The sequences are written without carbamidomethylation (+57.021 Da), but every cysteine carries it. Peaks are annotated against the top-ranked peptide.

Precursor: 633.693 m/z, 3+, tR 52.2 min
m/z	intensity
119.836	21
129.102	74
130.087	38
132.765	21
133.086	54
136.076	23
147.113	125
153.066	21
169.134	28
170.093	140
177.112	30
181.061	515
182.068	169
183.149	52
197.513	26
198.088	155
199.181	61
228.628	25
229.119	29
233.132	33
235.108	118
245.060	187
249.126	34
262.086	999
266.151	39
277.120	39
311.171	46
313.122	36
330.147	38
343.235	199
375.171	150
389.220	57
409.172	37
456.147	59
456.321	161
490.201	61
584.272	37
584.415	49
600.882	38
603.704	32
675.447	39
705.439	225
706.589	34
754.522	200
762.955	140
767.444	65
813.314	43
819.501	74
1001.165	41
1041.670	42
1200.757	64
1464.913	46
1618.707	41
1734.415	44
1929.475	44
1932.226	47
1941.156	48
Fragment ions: 147.11 = y_1 +K, 343.24 = y_3 +PV, 456.32 = y_4 +L, 584.42 = y_5 +K, 754.52 = y_7 +GL, 1041.67 = y_10 +SSL, 705.44 = y_14(2+), 762.96 = y_15(2+) +D, 819.50 = y_16(2+) +I, 262.09 = b_2 +NM(ox), 375.17 = b_3 +I, 490.20 = b_4 +D, 129.10 = y_1-H2O, 130.09 = y_1-NH3, 198.09 = b_2-CH4SO, 245.06 = b_2-NH3, 311.17 = b_3-CH4SO, 229.12 = ID internal
Best hit: NM(ox)IDPLGTSSLGLKLPVK 99%
Modifications: oxidation on M2 | Formula: C84H147N21O26S | Calculated monoisotopic mass: 1898.0547 Da | Backbone bonds with an ion: 9 of 17 | Protein's organism: Homo sapiens

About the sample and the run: This one is from Homo sapiens. Proteolysis was carried out with trypsin. How were the ions fragmented? By HCD.